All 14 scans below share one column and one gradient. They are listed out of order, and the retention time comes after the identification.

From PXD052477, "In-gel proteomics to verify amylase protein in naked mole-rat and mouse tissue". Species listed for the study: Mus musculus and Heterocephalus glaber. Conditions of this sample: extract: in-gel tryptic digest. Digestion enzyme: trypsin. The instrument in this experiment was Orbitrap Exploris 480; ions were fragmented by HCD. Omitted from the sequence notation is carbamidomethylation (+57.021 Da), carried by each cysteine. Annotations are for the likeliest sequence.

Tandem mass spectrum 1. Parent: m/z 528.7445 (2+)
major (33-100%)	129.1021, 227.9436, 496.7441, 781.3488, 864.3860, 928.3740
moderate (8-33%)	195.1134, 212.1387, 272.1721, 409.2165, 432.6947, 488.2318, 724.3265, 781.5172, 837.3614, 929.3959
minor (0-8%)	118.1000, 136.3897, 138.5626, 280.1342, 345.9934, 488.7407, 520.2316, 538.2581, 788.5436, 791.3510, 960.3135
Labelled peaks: 212.1387: b2-CH4SO, 409.2165: y3, 520.2316: precursor-NH3++, 538.2581: y4, 724.3265: y6, 781.3488: y7, 928.3740: y8
Assignment: KM(+15.99)GGEEFSR (prob. 0.99)
Recorded at 11.0 min

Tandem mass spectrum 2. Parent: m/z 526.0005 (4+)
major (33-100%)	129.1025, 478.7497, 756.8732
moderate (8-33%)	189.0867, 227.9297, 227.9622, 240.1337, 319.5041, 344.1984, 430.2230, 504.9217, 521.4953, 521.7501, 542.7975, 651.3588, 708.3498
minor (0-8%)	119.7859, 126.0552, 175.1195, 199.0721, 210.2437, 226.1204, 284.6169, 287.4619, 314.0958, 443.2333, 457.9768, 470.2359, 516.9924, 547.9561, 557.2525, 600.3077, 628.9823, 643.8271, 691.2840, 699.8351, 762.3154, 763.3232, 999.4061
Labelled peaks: 175.1195: y1, 189.0867: a2, 199.0721: b2-H2O, 314.0958: b3-H2O, 319.5041: y8+++, 344.1984: y5++, 430.2230: y7++, 443.2333: y3-NH3, 470.2359: y8-NH3++, 478.7497: y8++, 504.9217: y13+++, 521.4953: precursor-H2O++++, 521.7501: precursor-NH3++++, 542.7975: y9++, 600.3077: y10++, 628.9823: y16+++, 643.8271: y11++, 699.8351: y12-NH3++, 708.3498: y12++, 756.8732: y13++
Assignment: ESDEKPESDKPGDNIRER (prob. 0.99)
Recorded at 12.7 min

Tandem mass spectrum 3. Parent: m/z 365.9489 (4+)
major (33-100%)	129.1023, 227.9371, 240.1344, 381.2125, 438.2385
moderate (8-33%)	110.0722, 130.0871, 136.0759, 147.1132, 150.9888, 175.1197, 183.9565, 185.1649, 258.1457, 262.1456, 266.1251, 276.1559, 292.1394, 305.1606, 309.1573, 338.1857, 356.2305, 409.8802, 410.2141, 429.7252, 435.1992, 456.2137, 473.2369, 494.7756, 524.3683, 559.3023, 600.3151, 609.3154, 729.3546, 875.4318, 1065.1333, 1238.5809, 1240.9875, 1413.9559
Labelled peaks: 129.1023: y1-H2O, 130.0871: y1-NH3, 147.1132: y1, 240.1344: b2-NH3, 258.1457: y2-H2O, 276.1559: y2, 381.2125: y6++, 429.7252: y7-NH3++, 438.2385: y7++, 456.2137: b4-NH3, 473.2369: b4, 494.7756: y8++, 559.3023: y9++
Assignment: QKSELNSRLEEK (prob. 0.99)
Recorded at 15.3 min

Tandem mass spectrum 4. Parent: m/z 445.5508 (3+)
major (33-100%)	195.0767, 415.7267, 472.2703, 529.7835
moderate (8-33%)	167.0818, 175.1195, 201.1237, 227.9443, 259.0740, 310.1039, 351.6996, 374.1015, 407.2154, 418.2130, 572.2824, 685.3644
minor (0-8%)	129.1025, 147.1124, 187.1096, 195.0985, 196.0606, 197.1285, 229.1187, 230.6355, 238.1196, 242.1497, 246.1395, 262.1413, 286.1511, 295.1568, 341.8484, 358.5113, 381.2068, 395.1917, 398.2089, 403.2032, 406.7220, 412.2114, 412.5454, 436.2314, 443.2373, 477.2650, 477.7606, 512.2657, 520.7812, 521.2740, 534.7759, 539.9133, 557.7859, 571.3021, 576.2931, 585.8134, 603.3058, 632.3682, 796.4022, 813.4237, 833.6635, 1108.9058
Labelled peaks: 175.1195: y1, 201.1237: int. DL-CO, 229.1187: int. DL, 230.6355: y3++, 242.1497: int. LQ, 259.0740: b2-H2O, 286.1511: y2-H2O, 295.1568: y4++, 351.6996: y5++, 374.1015: b3-H2O, 406.7220: y6-H2O++, 407.2154: y6-NH3++, 415.7267: y6++, 443.2373: y3-NH3, 472.2703: y7++, 520.7812: y8-H2O++, 521.2740: y8-NH3++, 529.7835: y8++, 571.3021: y9-CH4SO++, 572.2824: y4-NH3, 603.3058: y9++, 685.3644: y5-NH3, 813.4237: y6-NH3
Assignment: EM(+15.99)DLQIERER (prob. 0.99)
Recorded at 21.7 min

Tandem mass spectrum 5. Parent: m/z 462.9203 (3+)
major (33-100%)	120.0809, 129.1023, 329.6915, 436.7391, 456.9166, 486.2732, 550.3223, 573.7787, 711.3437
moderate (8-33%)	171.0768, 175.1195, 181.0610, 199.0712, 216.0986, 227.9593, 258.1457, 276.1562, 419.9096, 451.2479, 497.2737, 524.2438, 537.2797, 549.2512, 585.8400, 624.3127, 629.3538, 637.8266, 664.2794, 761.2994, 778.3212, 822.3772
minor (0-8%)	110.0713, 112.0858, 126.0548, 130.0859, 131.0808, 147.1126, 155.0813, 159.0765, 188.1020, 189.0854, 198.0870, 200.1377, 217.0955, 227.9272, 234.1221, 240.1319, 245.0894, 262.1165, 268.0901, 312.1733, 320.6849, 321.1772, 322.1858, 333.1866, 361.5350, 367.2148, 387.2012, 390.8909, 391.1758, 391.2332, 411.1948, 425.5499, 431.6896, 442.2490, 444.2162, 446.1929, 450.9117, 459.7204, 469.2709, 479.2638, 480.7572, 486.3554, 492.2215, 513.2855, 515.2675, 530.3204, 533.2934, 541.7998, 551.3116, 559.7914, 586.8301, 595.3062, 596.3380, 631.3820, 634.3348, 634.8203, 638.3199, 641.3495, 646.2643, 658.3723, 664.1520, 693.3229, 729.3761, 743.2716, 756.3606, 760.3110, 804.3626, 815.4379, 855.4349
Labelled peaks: 112.0858: R-NH3 immonium, 175.1195: y1, 189.0854: a2, 199.0712: b2-H2O, 258.1457: b5++, 321.1772: y5-NH3++, 329.6915: y5++, 367.2148: y9+++, 387.2012: y6++, 419.9096: y11+++, 436.7391: y7++, 442.2490: y3-NH3, 456.9166: precursor-H2O+++, 486.2732: y8++, 497.2737: b5-H2O, 513.2855: y4-NH3, 530.3204: y4, 550.3223: y9++, 585.8400: y10++, 596.3380: b6-H2O, 629.3538: y11++, 641.3495: y5-NH3, 658.3723: y5, 729.3761: b7, 855.4349: y7-NH3
Assignment: ESAKVVDQAQRR (prob. 0.99)
Recorded at 10.5 min

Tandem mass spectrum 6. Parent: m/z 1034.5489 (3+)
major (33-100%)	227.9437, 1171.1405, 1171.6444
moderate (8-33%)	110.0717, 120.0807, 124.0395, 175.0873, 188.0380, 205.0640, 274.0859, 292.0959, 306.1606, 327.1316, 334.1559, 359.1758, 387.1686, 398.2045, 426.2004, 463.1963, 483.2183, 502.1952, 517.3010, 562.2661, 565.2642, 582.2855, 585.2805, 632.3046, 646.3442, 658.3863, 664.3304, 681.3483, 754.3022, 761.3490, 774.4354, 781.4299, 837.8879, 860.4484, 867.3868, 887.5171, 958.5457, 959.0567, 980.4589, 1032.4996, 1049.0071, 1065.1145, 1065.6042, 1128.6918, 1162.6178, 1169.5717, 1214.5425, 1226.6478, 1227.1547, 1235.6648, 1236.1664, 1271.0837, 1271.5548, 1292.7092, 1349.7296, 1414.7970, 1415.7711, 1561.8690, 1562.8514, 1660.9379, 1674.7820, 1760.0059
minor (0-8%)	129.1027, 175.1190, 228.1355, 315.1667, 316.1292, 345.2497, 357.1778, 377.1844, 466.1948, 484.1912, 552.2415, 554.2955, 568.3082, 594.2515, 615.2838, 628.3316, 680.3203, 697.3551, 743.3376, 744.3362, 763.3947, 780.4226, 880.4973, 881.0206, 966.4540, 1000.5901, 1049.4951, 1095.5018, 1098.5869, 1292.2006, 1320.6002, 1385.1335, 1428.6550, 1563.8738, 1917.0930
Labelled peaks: 120.0807: F immonium, 129.1027: y1-H2O, 205.0640: b2, 274.0859: b3-H2O, 292.0959: b3, 315.1667: y6-NH3++, 327.1316: int. PDN, 345.2497: y3, 357.1778: int. NLE, 387.1686: b4-H2O, 426.2004: int. PDNV, 483.2183: int. PDNVG, 502.1952: b5-NH3, 517.3010: y5, 568.3082: b6-CH4SO, 582.2855: int. PDNVGV, 615.2838: b6-NH3, 628.3316: y6-H2O, 632.3046: b6, 646.3442: y6, 697.3551: b7-CH4SO, 743.3376: b7-H2O, 744.3362: b7-NH3, 761.3490: b7, 774.4354: y7, 781.4299: y14++, 880.4973: y16++, 887.5171: y8, 958.5457: y18++, 1000.5901: y9, 1065.1145: y20++, 1128.6918: y10, 1162.6178: y22-NH3++, 1171.1405: y22++, 1171.6444: y22++ isotope, 1226.6478: y23-H2O++, 1227.1547: y23-NH3++, 1235.6648: y23++, 1236.1664: y23++ isotope, 1292.2006: y24++, 1292.7092: y24++ isotope, 1414.7970: y13, 1561.8690: y14, 1660.9379: y15, 1760.0059: y16
Assignment: GM(+15.99)SLNLEPDNVGVVVFGNDKLIKEGDVVK (prob. 0.99)
Recorded at 46.6 min

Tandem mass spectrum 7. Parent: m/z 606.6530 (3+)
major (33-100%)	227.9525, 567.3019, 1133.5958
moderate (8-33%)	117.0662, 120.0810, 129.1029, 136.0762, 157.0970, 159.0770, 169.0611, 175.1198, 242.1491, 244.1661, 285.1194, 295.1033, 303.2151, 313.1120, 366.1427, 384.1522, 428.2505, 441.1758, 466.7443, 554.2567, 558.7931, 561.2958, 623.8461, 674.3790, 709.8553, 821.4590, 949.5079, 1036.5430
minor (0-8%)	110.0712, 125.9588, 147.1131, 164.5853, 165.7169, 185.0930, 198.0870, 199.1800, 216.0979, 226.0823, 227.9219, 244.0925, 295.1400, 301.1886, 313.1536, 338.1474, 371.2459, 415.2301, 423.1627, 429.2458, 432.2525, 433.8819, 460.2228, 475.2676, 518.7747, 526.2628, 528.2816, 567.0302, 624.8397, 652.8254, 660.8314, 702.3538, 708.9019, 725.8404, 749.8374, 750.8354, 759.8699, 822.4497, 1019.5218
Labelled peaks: 120.0810: F immonium, 157.0970: int. PS-CO, 159.0770: a2, 169.0611: b2-H2O, 175.1198: y1, 185.0930: int. PS, 216.0979: a3, 226.0823: b3-H2O, 242.1491: int. AGL, 244.0925: b3, 295.1400: int. PSQ-H2O, 303.2151: y2, 313.1120: b4-H2O, 313.1536: int. PSQ, 384.1522: b5-H2O, 415.2301: y3-NH3, 432.2525: y3, 441.1758: b6-H2O, 460.2228: int. PSQF, 466.7443: y7-NH3++, 475.2676: y7++, 518.7747: y8++, 554.2567: b7-H2O, 558.7931: y9-NH3++, 561.2958: y4, 567.3019: y9++, 623.8461: y10++, 674.3790: y5, 708.9019: y12++, 821.4590: y6, 949.5079: y7, 1019.5218: y8-NH3, 1036.5430: y8, 1133.5958: y9
Assignment: EGGSAGLIPSQFLEEKR (prob. 0.99)
Recorded at 42.5 min

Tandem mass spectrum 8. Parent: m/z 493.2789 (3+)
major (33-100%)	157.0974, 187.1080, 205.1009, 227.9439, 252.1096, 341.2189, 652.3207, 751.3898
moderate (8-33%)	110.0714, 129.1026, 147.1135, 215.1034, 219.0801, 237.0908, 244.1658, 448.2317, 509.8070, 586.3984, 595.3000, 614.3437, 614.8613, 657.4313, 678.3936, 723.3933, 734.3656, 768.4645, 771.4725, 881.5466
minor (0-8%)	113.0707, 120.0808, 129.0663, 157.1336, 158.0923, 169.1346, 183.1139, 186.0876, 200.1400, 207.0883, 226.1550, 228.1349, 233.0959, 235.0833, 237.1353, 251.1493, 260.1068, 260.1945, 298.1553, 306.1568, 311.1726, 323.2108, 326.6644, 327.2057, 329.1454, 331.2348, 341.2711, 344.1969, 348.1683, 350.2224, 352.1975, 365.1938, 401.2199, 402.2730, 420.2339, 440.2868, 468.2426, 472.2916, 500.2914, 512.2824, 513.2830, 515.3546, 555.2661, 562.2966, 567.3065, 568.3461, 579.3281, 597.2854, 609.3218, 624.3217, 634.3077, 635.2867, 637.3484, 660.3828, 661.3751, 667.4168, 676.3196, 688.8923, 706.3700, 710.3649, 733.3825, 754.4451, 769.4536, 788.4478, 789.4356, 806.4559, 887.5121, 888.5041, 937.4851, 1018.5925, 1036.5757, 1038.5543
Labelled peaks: 110.0714: H immonium, 129.1026: y1-H2O, 147.1135: y1, 205.1009: a2, 226.1550: y2-H2O, 233.0959: b2, 244.1658: y2, 323.2108: y3-H2O, 327.2057: int. VQV, 341.2189: y3, 352.1975: int. HLT, 365.1938: int. QVH, 440.2868: y4, 509.8070: y9++, 568.3461: y5, 597.2854: b5, 609.3218: b11-NH3++, 614.8613: y11-NH3++, 667.4168: y6, 688.8923: y12++, 710.3649: b6, 768.4645: y7, 881.5466: y8, 1018.5925: y9, 1038.5543: b9
Assignment: TMQVHLTVQVPPK (prob. 0.99)
Apparently also in the isolation window: DVNAAIAAIK/2 at m/z 493.29, with 215.1034: b2, 329.1454: b3, 331.2348: y3, 402.2730: y4, 515.3546: y5, 657.4313: y7, 771.4725: y8
Recorded at 38.5 min

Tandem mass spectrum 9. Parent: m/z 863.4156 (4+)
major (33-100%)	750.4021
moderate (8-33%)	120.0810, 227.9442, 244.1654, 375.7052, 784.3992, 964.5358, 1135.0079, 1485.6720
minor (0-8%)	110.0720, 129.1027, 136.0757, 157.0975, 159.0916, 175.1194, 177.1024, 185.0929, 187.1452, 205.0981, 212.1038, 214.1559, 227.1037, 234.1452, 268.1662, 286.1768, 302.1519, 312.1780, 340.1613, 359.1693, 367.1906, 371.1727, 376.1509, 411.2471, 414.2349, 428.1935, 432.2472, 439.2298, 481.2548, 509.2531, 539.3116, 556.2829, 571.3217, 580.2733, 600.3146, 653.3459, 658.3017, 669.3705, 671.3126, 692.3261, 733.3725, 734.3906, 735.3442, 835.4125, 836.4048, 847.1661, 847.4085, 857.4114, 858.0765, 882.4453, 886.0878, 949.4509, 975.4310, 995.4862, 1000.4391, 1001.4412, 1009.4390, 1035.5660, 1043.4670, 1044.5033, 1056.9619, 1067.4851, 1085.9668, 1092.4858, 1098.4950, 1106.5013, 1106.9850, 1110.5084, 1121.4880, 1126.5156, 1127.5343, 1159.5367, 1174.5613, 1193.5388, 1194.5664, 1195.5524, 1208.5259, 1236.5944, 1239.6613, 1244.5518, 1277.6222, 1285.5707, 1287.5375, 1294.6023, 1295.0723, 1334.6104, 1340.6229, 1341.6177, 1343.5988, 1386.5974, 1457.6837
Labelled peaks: 110.0720: H immonium, 120.0810: F immonium, 136.0757: Y immonium, 157.0975: a2, 159.0916: W immonium, 175.1194: y1, 177.1024: int. GF-CO, 185.0929: b2, 205.0981: int. GF, 212.1038: int. PN, 268.1662: int. ATL-H2O, 286.1768: int. ATL, 312.1780: y2, 340.1613: int. PNQ, 367.1906: y6-NH3++, 371.1727: b3, 375.7052: y6++, 376.1509: int. DPY, 411.2471: y3, 414.2349: int. GKLD, 428.1935: b4, 432.2472: y7++, 439.2298: int. PNQV, 539.3116: y4, 556.2829: b5, 580.2733: b10++, 653.3459: y5, 658.3017: b12-H2O++, 669.3705: b6, 733.3725: y6-NH3, 750.4021: y6, 784.3992: b7, 857.4114: y22+++, 964.5358: y8, 975.4310: b17++, 1035.5660: y9, 1044.5033: b9, 1056.9619: b18++, 1106.5013: b19++, 1135.0079: b20++, 1159.5367: b10, 1195.5524: y21-NH3++, 1208.5259: b21++, 1239.6613: y11, 1285.5707: y22++, 1294.6023: b23++
Assignment: SPWGKLDPYDSSEDDKEYVGFATLPNQVHR (prob. 0.99)
Recorded at 43.6 min

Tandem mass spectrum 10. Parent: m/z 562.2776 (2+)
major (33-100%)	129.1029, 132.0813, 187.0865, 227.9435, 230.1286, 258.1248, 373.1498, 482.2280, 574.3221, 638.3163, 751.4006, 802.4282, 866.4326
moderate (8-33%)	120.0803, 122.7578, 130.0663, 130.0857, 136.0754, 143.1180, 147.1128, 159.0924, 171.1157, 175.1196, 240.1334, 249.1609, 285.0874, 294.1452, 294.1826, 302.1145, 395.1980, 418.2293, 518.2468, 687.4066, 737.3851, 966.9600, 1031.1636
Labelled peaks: 129.1029: y1-H2O, 130.0857: y1-NH3, 147.1128: y1, 159.0924: W immonium, 230.1286: a2, 258.1248: b2, 294.1452: y2, 302.1145: int. WD, 373.1498: b3, 395.1980: y3, 418.2293: y4-CH4SO, 482.2280: y4, 518.2468: y9-NH3++, 574.3221: y6-CH4SO, 638.3163: y6, 687.4066: y7-CH4SO, 751.4006: y7, 802.4282: y8-CH4SO, 866.4326: y8
Assignment: AWDIGVSTM(+15.99)K (prob. 0.99)
Recorded at 36.0 min

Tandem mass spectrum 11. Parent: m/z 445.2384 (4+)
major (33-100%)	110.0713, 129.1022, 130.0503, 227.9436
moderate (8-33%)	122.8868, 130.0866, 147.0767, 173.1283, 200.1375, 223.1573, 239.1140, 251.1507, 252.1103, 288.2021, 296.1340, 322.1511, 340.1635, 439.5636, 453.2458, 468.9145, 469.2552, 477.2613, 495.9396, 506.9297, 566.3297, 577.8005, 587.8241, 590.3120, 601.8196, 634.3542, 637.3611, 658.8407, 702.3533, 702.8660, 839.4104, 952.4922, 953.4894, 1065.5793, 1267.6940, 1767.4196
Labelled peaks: 110.0713: H immonium, 130.0503: y1-NH3, 147.0767: y1, 200.1375: int. AK, 223.1573: int. HL-CO, 239.1140: int. TH, 251.1507: int. HL, 252.1103: int. HN, 322.1511: b3-H2O, 340.1635: b3, 453.2458: b4, 468.9145: b12+++, 506.9297: b13+++, 566.3297: b5, 577.8005: b10++, 637.3611: b6, 702.8660: b12++, 1267.6940: b11
Assignment: TTHLIAKEEMIHNLQ (prob. 0.99)
Recorded at 32.6 min

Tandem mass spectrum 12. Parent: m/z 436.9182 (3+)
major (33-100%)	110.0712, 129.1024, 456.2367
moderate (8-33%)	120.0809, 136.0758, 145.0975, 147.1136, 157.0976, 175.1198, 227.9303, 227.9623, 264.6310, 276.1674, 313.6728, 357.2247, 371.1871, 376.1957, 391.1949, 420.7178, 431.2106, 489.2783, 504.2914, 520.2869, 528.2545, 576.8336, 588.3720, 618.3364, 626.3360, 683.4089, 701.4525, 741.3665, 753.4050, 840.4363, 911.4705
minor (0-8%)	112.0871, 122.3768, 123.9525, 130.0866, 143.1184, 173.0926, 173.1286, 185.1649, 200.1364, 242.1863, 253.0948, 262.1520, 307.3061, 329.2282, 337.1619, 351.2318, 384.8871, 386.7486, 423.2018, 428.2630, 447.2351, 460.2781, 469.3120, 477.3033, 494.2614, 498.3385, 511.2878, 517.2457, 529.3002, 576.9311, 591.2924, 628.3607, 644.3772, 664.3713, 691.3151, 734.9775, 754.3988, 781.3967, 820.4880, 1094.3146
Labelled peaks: 110.0712: H immonium, 112.0871: R-NH3 immonium, 129.1024: a2, 157.0976: b2, 175.1198: y1, 242.1863: a3, 253.0948: int. DH, 262.1520: y2, 313.6728: y5++, 371.1871: y6++, 376.1957: y3, 384.8871: y10+++, 420.7178: y7++, 423.2018: int. AVDH, 447.2351: y8-H2O++, 456.2367: y8++, 469.3120: b5, 489.2783: y4, 511.2878: y9-H2O++, 520.2869: y9++, 576.8336: y10++, 626.3360: y5, 683.4089: b7, 741.3665: y6, 840.4363: y7, 911.4705: y8
Assignment: GVLKAVDHINSR (prob. 0.99)
Apparently also in the isolation window: RSLFNYHDTR/3 at m/z 436.89, with 276.1674: y2, 357.2247: b3, 391.1949: y3, 504.2914: b4, 528.2545: y4, 618.3364: b5, 691.3151: y5, 781.3967: b6
Recorded at 23.9 min

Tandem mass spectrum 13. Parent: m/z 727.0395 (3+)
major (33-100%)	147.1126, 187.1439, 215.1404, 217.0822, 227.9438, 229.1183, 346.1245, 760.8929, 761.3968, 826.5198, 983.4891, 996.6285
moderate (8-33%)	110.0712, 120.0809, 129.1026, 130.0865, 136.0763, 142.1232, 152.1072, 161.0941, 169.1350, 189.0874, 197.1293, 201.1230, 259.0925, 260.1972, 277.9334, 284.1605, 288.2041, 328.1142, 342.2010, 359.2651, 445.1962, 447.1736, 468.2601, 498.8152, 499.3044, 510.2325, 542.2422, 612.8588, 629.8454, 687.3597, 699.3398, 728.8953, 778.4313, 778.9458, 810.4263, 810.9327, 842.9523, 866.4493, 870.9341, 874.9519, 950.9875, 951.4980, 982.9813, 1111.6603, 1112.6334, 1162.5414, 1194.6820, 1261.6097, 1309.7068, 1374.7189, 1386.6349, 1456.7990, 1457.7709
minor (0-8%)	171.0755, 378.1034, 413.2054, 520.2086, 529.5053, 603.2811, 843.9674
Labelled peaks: 120.0809: F immonium, 129.1026: y1-H2O, 130.0865: y1-NH3, 147.1126: y1, 187.1439: a2, 197.1293: b2-H2O, 215.1404: b2, 260.1972: y2, 284.1605: b3-H2O, 328.1142: int. SEE-H2O, 346.1245: int. SEE, 359.2651: y3, 413.2054: b4-H2O, 445.1962: int. SEEV, 447.1736: int. TSEE, 468.2601: int. PRVD, 498.8152: y9++, 542.2422: b5-H2O, 629.8454: y11++, 687.3597: y12++, 728.8953: y13-CH4SO++, 760.8929: y13++, 761.3968: y13++ isotope, 778.4313: y14-CH4SO++, 810.4263: y14++, 826.5198: y7, 842.9523: y15-CH4SO++, 866.4493: y15-NH3++, 874.9519: y15++, 950.9875: y17-CH4SO++, 982.9813: y17++, 983.4891: y17++ isotope, 996.6285: y9, 1111.6603: y10, 1194.6820: y11-CH4SO, 1309.7068: y12-CH4SO
Assignment: LTSEEVFDM(+15.99)DGIPRVDVLK (prob. 0.99)
Recorded at 44.9 min

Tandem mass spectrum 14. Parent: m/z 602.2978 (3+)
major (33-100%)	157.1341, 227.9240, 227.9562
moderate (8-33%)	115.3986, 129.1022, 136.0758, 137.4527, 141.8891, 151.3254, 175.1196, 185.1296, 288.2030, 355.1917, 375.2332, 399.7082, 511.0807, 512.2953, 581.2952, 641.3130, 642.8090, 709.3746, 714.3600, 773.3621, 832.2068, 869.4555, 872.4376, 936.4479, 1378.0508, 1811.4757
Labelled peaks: 136.0758: Y immonium, 157.1341: a2, 175.1196: y1, 185.1296: b2, 288.2030: y2, 375.2332: y3, 399.7082: b7++, 512.2953: y4, 641.3130: y5-H2O, 709.3746: y6-CH4SO, 773.3621: y6, 869.4555: b8, 872.4376: y7-CH4SO, 936.4479: y7
Assignment: ALEKQNNAYNM(+15.99)HSIR (prob. 0.99)
Recorded at 16.3 min